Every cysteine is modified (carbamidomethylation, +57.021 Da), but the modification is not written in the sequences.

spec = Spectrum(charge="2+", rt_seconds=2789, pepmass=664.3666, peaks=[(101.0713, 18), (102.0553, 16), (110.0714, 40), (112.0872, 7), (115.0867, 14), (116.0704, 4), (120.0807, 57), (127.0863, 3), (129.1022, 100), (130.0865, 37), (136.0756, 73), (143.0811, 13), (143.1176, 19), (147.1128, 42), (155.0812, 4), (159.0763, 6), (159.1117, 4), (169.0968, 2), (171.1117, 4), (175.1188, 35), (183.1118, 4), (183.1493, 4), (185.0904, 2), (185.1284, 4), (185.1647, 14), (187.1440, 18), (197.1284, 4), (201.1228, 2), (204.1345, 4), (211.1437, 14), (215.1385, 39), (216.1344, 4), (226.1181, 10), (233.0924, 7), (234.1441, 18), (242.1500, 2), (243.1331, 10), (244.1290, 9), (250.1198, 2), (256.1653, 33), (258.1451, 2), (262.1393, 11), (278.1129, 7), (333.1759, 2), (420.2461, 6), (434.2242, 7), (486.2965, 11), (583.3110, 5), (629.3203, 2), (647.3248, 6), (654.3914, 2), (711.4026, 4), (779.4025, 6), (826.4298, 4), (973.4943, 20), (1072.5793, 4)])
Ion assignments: y1 +K (147.1128) | y2 +S (234.1441) | y4 +SV (420.2461) | y5 +Y (583.3110) | y6 +K (711.4026) | y7 +D (826.4298) | y8 +F (973.4943) | b2 +AA (143.0811) | b3 +L (256.1653) | y1-18 (129.1022) | y1-17 (130.0865) | y2-18 (216.1344) | a2 (115.0867) | int(AL) (185.1284) | int(DK) (244.1290) | immonium F (120.0807) | immonium Y (136.0756)
ID: AALVFDKYSVSK
How sure: 99%
Elemental formula: C62H98N14O18 | Theoretical neutral mass: 1326.7184 Da | Bond coverage: 9 of 11 | Order taken from the database: S9-V10

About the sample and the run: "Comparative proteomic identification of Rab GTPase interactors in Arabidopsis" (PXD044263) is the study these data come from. Species sampled: Arabidopsis thaliana. Recorded for this sample: strain: Col-0; material: roots; treatment: naphthyl acetic acid; dose: 5 µM; time: 3 days after treatment (17 days growth); medium: 0.3x Murashige and Skoog, 1% sucrose, liquid; extract: anti-GFP co-immunoprecipitation of crosslinked microsomes. Digestion enzyme: trypsin. Acquired on Q Exactive.